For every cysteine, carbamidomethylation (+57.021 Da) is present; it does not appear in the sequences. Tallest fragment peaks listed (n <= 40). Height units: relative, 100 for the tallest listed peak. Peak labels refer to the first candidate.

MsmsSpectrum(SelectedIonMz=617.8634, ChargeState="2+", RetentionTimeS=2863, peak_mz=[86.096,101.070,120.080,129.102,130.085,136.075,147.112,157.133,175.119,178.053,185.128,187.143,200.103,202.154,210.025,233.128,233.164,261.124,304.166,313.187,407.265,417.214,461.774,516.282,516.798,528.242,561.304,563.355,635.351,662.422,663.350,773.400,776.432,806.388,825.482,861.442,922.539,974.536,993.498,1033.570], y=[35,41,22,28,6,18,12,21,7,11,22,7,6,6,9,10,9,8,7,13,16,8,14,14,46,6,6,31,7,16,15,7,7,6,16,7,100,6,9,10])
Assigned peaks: 86.096 immonium L/I, 101.070 immonium Q, 120.080 immonium F, 129.102 y1-H2O, 130.085 y1-NH3, 136.075 immonium Y, 147.112 y1, 157.133 a2, 185.128 b2, 200.103 int(AQ), 233.128 int(PY-CO), 261.124 int(PY), 304.166 int(GVF), 313.187 b3, 407.265 y3, 417.214 int(PYVG), 461.774 y8 2+, 516.282 int(PYVGV), 563.355 y5, 662.422 y6, 663.350 int(PYVGVF), 825.482 y7, 922.539 y8, 1033.570 y9-NH3
Putative IDs:
- LAQPYVGVFLK: very strong
Matched intensity: 76%
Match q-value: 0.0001

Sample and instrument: Sample species: Mus musculus. The sample: material: keratinocytes; genotype: Cre-inducible TurboID-MAP3K1 transgenic. Digested with trypsin. Tandem mass spectra were obtained on Orbitrap Eclipse by means of HCD fragmentation.